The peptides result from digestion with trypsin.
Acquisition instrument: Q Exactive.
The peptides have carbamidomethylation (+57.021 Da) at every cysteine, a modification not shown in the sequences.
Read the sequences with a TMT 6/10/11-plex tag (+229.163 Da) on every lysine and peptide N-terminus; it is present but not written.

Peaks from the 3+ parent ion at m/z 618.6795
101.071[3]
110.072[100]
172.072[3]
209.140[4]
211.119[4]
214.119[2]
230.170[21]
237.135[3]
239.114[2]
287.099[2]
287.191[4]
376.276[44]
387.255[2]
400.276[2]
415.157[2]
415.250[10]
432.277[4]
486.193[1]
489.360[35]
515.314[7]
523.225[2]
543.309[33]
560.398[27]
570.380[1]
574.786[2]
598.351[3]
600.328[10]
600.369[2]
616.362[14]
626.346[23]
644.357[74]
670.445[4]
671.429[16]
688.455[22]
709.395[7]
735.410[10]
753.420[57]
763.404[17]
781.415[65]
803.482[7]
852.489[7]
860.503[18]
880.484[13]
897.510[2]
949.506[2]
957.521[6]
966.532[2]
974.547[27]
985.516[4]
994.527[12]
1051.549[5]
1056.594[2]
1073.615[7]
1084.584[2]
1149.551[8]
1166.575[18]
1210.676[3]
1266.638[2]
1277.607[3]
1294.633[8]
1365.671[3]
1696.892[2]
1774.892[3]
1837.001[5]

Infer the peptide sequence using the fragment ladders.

Precursor m/z 618.6795 at 3+ works out to 1853.017 Da neutral mass.

Start at 19.018 (water plus a proton) and follow the y series from the C-terminus:
y1 376.276: +357.258 = K(+229.16)
y2 489.360: +113.084 = L/I
y3 560.398: +71.038 = A
y4 688.455: +128.057 = Q
y5 803.482: +115.027 = D
y6 860.503: +57.021 = G
y7 974.547: +114.044 = N
y8 1073.615: +99.068 = V
y9 1210.676: +137.061 = H
What is left from the last y ion to MH+: 643.35 = a gap, not read here

b ladder, starting at 1.007 for a proton, read from the N-terminus:
b1 287.191: +286.184 = G with the terminal +229.16
b2 415.250: +128.059 = Q
b3 543.309: +128.059 = Q
b4 644.357: +101.048 = T
b5 781.415: +137.058 = H
b6 880.484: +99.069 = V
b7 994.527: +114.043 = N
b8 1051.549: +57.022 = G
b9 1166.575: +115.026 = D
b10 1294.633: +128.058 = Q
b11 1365.671: +71.038 = A
Difference between MH+ less water and the last b ion: 470.34 = a gap that could be K(+229.16) + L/I

Peptide: GQQTHVNGDQALK | calculated mass: 1853.016 Da. The steps do not tell L from I, so the letters chosen there are not shown by the ladders.

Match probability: 0.99
Peak identities: 101.071 [imm Q], 110.072 [imm H], 172.072 [int NG], 209.140 [int HV-CO], 211.119 [int TH-CO], 214.119 [int VN], 230.170 [cleaved tag], 237.135 [int HV], 239.114 [int TH], 287.099 [int NGD], 287.191 [b1], 376.276 [y1], 387.255 [a2], 415.157 [int NGDQ], 415.250 [b2], 489.360 [y2], 515.314 [a3], 543.309 [b3], 560.398 [y3], 574.786 [b9-H2O²⁺], 616.362 [a4], 626.346 [b4-H2O], 644.357 [b4], 670.445 [y4-H2O], 671.429 [y4-NH3], 688.455 [y4], 753.420 [a5], 763.404 [b5-H2O], 781.415 [b5], 803.482 [y5], 852.489 [a6], 860.503 [y6], 880.484 [b6], 957.521 [y7-NH3], 966.532 [a7], 974.547 [y7], 994.527 [b7], 1051.549 [b8], 1056.594 [y8-NH3], 1073.615 [y8], 1149.551 [b9-NH3], 1166.575 [b9], 1210.676 [y9], 1266.638 [a10], 1277.607 [b10-NH3], 1294.633 [b10], 1365.671 [b11]